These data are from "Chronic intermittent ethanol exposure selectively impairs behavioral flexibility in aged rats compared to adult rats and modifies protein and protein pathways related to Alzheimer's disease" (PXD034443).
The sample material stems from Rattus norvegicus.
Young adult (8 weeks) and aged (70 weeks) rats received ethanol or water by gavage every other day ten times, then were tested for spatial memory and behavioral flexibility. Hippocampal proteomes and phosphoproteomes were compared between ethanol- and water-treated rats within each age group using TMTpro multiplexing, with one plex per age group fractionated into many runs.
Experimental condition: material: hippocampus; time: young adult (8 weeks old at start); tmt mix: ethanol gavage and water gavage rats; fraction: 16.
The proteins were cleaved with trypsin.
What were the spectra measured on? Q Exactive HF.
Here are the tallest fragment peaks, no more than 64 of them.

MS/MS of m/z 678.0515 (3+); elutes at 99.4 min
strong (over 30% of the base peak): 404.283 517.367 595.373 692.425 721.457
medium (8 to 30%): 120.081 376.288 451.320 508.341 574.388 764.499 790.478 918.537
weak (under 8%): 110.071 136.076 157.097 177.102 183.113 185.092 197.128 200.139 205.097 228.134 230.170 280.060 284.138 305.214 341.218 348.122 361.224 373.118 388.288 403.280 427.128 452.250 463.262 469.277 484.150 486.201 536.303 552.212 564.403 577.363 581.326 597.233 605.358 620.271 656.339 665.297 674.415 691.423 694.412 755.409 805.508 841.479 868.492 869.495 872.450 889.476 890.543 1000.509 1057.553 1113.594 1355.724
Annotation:
451.320,y1 +K[+304.2071]
508.341,y2 +G
595.373,y3 +S
692.425,y4 +P
805.508,y5 +L
404.283,b1 +[+304.2071]-V
517.367,b2 +L
574.388,b3 +G
721.457,b4 +F
872.450,b5 +C[+47.9847]
1000.509,b6 +Q
1113.594,b7 +L
577.363,y3-H2O
674.415,y4-H2O
376.288,a1
157.097,PS-CO internal
177.102,GF-CO internal
185.092,PS internal
200.139,LN-CO internal
205.097,GF internal
228.134,LN internal
280.060,C[+47.9847]Q internal
341.218,LNL internal
427.128,FC[+47.9847]Q internal
469.277,QLNL internal
484.150,GFC[+47.9847]Q internal
120.081,Imm-F
305.214,cleaved tag
Likeliest peptide: [+304.2071]-VLGFC[+47.9847]QLNLPSGK[+304.2071]
Chance of being right: 0.90
Modified residues: a TMTpro tag on the N-terminus, trioxidation on C5 and a TMTpro tag on K13 | Matched intensity: 75% | Backbone bonds with an ion: 12 of 12 | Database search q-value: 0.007 | Source protein: Sodium/potassium-transporting ATPase subunit alpha-2 (Atp1a2, P06686) | Protein positions: 549-561 | Neutral mass: 2031.133 Da | Residues whose order the peaks leave open: none